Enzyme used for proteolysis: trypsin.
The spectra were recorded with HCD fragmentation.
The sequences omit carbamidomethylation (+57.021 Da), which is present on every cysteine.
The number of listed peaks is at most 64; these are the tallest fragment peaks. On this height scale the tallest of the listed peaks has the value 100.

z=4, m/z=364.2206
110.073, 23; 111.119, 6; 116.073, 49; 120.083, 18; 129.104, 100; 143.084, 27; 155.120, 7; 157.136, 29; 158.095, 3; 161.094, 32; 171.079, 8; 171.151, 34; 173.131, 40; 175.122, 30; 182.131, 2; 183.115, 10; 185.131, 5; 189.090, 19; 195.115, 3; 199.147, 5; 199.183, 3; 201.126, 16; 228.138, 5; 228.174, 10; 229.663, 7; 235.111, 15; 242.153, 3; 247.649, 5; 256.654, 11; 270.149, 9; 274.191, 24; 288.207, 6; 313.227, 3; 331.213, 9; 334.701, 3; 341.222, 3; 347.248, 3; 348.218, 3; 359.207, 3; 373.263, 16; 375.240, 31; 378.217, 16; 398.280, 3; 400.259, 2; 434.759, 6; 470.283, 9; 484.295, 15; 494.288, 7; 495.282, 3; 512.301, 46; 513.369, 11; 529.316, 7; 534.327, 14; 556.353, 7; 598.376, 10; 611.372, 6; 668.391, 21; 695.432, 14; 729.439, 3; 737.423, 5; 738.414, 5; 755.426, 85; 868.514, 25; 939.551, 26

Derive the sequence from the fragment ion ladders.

Precursor (4+) at m/z 364.2206: neutral mass 1452.853 Da.

y ladder from the C-terminus, baseline water + proton = 19.018:
y1 175.122: +156.104 = R
y2 274.191: +99.069 = V
y3 375.240: +101.049 = T
y4 512.301: +137.061 = H
y5 611.372: +99.071 = V
y6 668.391: +57.019 = G
y7 755.426: +87.035 = S
y8 868.514: +113.088 = L/I
y9 939.551: +71.037 = A
Mass difference, last y ion to MH+: 514.31 = an unresolved gap

These steps get as far as [gap 514.31]ALSGVHTVR, leaving the gaps open. L is written for L/I.

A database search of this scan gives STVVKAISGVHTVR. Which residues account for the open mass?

- STVVK: calculated 514.311, observed 514.31
Peptide mass: 1452.841 Da (calculated).

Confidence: 0.99
Identified fragments:
755.426  y7
512.301  y4
173.131  internal-TV-CO
171.151  internal-VV-CO
161.094  a2
375.240  y3
175.122  y1
157.136  internal-AI-CO
939.551  y9
868.514  y8
274.191  y2
110.073  imm. H
668.391  y6
189.090  b2
378.217  y7^2
201.126  internal-TV
534.327  y10^2
256.654  y4^2
228.174  internal-VK
183.115  internal-TV-H2O
470.283  y9^2
270.149  b3-H2O
171.079  b2-H2O
494.288  y4-H2O
434.759  y8^2
611.372  y5
199.147  internal-VV
185.131  internal-AI
737.423  y7-H2O
247.649  y4-H2O^2
158.095  y1-NH3
341.222  b7-H2O^2
313.227  internal-KAI
334.701  y6^2
398.280  internal-VVKA
400.259  internal-KAIS